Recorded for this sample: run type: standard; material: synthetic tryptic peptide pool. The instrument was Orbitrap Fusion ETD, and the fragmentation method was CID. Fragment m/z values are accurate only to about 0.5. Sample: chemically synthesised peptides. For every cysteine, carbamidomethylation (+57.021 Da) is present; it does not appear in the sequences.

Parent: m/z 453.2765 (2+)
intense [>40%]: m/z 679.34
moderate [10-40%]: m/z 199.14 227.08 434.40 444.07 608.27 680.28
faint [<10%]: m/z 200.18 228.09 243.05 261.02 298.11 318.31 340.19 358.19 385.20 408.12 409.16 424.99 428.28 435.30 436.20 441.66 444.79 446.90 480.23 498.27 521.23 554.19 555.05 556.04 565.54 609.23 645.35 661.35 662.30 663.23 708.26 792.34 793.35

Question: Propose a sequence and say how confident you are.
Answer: LLASLFGGK, probability 99%

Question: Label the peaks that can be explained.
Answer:
  199.14 a2+
  227.08 b2+
  243.05 y3-H2O+
  261.02 y3+
  298.11 b3+
  340.19 y7++
  385.20 b4+
  408.12 y4+
  409.16 y4+ isotope
  444.07 parent-H2O++
  498.27 b5+
  521.23 y5+
  608.27 y6+
  609.23 y6+ isotope
  645.35 b6+
  662.30 y7-NH3+
  663.23 y7-NH3+ isotope
  679.34 y7+
  680.28 y7+ isotope
  792.34 y8+
  793.35 y8+ isotope

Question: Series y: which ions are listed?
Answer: y3, y4, y5, y6, y7 and y8.

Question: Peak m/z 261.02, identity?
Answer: That's y3+ at m/z 261.02, in other words the last 3 residues (GGK), charge 1+.